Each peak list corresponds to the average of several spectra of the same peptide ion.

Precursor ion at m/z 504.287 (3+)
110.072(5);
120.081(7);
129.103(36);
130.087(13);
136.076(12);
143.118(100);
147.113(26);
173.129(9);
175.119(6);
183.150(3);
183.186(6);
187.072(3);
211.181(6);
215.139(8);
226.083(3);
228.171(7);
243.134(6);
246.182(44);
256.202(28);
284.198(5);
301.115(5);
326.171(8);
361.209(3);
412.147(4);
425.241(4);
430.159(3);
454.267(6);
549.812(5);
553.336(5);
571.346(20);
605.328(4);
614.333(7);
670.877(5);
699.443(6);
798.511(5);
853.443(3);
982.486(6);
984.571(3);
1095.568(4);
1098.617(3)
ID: [+57.0215]-ILENGEVKPLDVK
Assignment confidence: confident, 99%
Mods: carbamidomethylation on the N-terminus
Calculated mass: 1509.8403 Da
Backbone bonds with an ion: 10 of 12
Source protein: Co-chaperonin GroES (groES, P0A6F9)
Taxon: Escherichia coli
Order taken from the database: G5-E6, P9-L10
Peak assignments:
110.072(5) ?;
120.081(7) ?;
129.103(36) y1-H2O+;
130.087(13) y1-NH3+;
136.076(12) ?;
143.118(100) a1+;
147.113(26) y1+;
173.129(9) ?;
175.119(6) ?;
183.150(3) ?;
183.186(6) ?;
187.072(3) internal-GE;
211.181(6) ?;
215.139(8) internal-LE-CO;
226.083(3) ?;
228.171(7) y2-H2O+;
243.134(6) internal-LE;
246.182(44) y2+;
256.202(28) a2+;
284.198(5) b2+;
301.115(5) internal-ENG;
326.171(8) internal-PLD;
361.209(3) y3+;
412.147(4) ?;
425.241(4) internal-PLDV;
430.159(3) internal-ENGE;
454.267(6) internal-EVKP;
549.812(5) y10++;
553.336(5) y5-H2O+;
571.346(20) y5+;
605.328(4) y11-H2O++;
614.333(7) y11++;
670.877(5) y12++;
699.443(6) y6+;
798.511(5) y7+;
853.443(3) ?;
982.486(6) ?;
984.571(3) y9+;
1095.568(4) ?;
1098.617(3) y10+

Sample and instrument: Source species: Escherichia coli. The fragments were produced by HCD.